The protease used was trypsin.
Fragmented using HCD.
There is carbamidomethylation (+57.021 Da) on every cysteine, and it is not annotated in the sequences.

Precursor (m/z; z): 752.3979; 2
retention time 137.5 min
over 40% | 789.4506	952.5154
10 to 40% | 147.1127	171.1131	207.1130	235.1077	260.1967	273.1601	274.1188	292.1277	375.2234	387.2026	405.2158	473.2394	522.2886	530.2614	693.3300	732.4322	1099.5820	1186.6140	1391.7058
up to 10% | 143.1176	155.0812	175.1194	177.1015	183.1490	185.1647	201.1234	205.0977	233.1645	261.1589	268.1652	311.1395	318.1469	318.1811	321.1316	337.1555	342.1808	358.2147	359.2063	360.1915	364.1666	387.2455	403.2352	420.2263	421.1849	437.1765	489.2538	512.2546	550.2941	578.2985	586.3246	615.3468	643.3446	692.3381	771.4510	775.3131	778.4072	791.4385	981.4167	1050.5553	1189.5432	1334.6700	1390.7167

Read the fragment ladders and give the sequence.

Neutral precursor mass: 1502.781 Da, from m/z 752.3979 at charge 2+.

y series, read from the C-terminus, starting from water plus a proton (19.018):
y1 147.1127: +128.0949 = K
y2 260.1967: +113.0840 = L/I
y3 375.2234: +115.0267 = D
y4 522.2886: +147.0652 = F
y6 732.4322: +210.1436 = tentatively L/I + P, order unknown
y7 789.4506: +57.0184 = G
y8 952.5154: +163.0648 = Y
y9 1099.5820: +147.0666 = F
y10 1186.6140: +87.0320 = S
Step from the final y ion to the whole peptide (MH+): 317.17 = a gap that this step does not resolve

From the N-terminus, the b series, with one proton (1.007) as its origin:
b2 171.1131: +170.1058 = tentatively A + V, or G + L/I, order unknown
b3 318.1811: +147.0680 = F
b4 405.2158: +87.0347 = S

These singly charged ions give only part of the sequence: <170.1058>FSFYG<210.1436>FDLK. Each L may be isoleucine.

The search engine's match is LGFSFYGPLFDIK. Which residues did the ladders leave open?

The gap of 170.1058 is LG, calculated 170.106.
The gap of 210.1436 is PL, calculated 210.137.
Calculated mass 1502.781 Da; observed 1502.781 Da.

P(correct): 99%
Peak identities: [(143.1176, "a2"), (147.1127, "y1"), (155.0812, "internal-GP"), (171.1131, "b2"), (177.1015, "internal-GF-28"), (205.0977, "internal-GF"), (207.1130, "internal-FS-28"), (233.1645, "internal-LF-28"), (235.1077, "internal-FS"), (260.1967, "y2"), (261.1589, "internal-LF"), (268.1652, "internal-GPL"), (274.1188, "internal-GFS-18"), (292.1277, "internal-GFS"), (311.1395, "internal-FY"), (318.1469, "internal-YGP"), (318.1811, "b3"), (358.2147, "internal-PLF"), (375.2234, "y3"), (387.2026, "b4-18"), (405.2158, "b4"), (473.2394, "internal-PLFD"), (522.2886, "y4"), (550.2941, "y9^2+"), (586.3246, "internal-PLFDI"), (732.4322, "y6"), (789.4506, "y7"), (952.5154, "y8"), (1099.5820, "y9"), (1186.6140, "y10")]